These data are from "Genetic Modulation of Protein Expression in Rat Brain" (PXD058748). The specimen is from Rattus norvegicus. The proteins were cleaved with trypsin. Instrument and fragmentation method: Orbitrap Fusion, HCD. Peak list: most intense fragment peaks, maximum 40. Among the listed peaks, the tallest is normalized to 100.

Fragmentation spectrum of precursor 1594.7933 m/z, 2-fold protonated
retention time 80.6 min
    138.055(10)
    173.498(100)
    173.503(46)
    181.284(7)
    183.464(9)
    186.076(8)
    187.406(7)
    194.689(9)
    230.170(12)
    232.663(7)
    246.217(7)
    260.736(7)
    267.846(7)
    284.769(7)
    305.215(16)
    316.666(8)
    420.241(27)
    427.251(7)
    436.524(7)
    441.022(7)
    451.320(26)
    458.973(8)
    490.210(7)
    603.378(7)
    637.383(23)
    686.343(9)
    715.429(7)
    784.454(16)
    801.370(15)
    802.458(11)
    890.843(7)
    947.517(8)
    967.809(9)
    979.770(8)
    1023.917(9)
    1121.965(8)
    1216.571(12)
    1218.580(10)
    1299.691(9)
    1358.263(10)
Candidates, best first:
#1 [TMTpro]-DHEDSSLQWSNPAQQTLYFGEK[TMTpro]	high
Formula: C129[13C]14H212N32[15N]4O46
Calculated mass: 3187.5708 Da
Mass error: +0.4 ppm
Bonds covered: 8 of 21
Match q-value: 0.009
Protein match: Cell adhesion molecule 3 (Cadm3, Q1WIM3)
Protein positions: 52-73
Protein's organism: Rattus norvegicus
Precursor neutral mass: 3187.572 Da
Residues the ladder does not order: H2-E3, S5-Q8, W9-L17, G20-E21
Peak identities:
305.215 cleaved tag
420.241 b1
451.320 y1
637.383 y3
686.343 b3
784.454 y4
801.370 b4
947.517 y5
1216.571 b8